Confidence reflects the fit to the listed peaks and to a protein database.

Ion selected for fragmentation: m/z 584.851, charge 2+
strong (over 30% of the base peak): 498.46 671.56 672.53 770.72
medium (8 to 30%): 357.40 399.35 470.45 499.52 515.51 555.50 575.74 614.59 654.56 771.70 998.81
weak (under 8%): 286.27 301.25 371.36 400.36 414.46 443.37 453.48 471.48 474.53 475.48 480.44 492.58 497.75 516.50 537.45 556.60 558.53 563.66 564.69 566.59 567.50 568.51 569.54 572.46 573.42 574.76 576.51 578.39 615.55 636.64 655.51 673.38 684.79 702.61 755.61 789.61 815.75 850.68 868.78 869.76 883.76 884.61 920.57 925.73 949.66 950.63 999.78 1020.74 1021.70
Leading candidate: VADLVGVTLGPK (99%)
Molecular formula: C53H93N13O16
Backbone bonds with an ion: 9 of 11
Protein's organism: Selaginella moellendorffii
Observed mass: 1167.687 Da
Order not shown by the fragments: V1-A2, P11-K12
Peak labels:
m/z 286.27: b(3)
m/z 371.36: a(4)
m/z 399.35: b(4)
m/z 400.36: b(4) isotope
m/z 414.46: y(4)
m/z 470.45: a(5)
m/z 480.44: b(5)-H2O
m/z 498.46: b(5)
m/z 499.52: b(5) isotope
m/z 515.51: y(5)
m/z 516.50: y(5) isotope
m/z 537.45: b(6)-H2O
m/z 555.50: b(6)
m/z 556.60: b(6) isotope
m/z 575.74: prec-H2O 2+
m/z 614.59: y(6)
m/z 615.55: y(6) isotope
m/z 654.56: b(7)
m/z 655.51: b(7) isotope
m/z 671.56: y(7)
m/z 672.53: y(7) isotope
m/z 755.61: b(8)
m/z 770.72: y(8)
m/z 771.70: y(8) isotope
m/z 850.68: b(9)-H2O
m/z 868.78: b(9)
m/z 869.76: b(9) isotope
m/z 883.76: y(9)
m/z 925.73: b(10)
m/z 998.81: y(10)
m/z 999.78: y(10) isotope

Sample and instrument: Organism of origin: Selaginella moellendorffii. Recorded for this sample: run type: fraction series; material: green tissue; extract: native protein extract, size exclusion chromatography; fraction: SEC fraction 20. Digestion enzyme: trypsin. Instrument for these spectra: Orbitrap Fusion Lumos. Fragment m/z values are accurate only to about 0.5.